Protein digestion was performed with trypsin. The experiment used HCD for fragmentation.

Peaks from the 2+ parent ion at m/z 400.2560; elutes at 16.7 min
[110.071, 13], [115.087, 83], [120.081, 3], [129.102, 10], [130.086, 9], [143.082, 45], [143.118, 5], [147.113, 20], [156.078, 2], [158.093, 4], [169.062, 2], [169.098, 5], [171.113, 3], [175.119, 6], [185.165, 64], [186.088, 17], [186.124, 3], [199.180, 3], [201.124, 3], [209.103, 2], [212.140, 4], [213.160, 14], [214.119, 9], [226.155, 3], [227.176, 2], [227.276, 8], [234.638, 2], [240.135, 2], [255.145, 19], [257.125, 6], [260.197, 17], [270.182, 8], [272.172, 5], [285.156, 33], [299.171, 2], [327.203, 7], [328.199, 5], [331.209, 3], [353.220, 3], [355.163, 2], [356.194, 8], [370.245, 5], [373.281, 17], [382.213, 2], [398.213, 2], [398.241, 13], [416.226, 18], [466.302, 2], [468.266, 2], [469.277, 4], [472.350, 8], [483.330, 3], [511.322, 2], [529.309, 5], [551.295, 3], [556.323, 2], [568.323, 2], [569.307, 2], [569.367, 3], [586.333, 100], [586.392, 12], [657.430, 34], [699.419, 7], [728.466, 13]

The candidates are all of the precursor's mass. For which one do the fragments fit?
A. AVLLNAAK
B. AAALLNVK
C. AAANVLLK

AAANVLLK, option C. The counts of b and y ions that match are 4 for A, 7 for B and 9 for C.

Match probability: 99%
Annotation: 115.087 is a2, 143.082 is b2, 657.430 is y6, 285.156 is ANV internal, 147.113 is y1, 260.197 is y2, 373.281 is y3, 398.241 is ANVL internal, 728.466 is y7, 586.392 is y5, 129.102 is y1-H2O, 214.119 is b3, 130.086 is y1-NH3, 472.350 is y4, 356.194 is AANV internal, 327.203 is NVL internal, 257.125 is AAN internal, 569.367 is y5-NH3, 186.124 is a3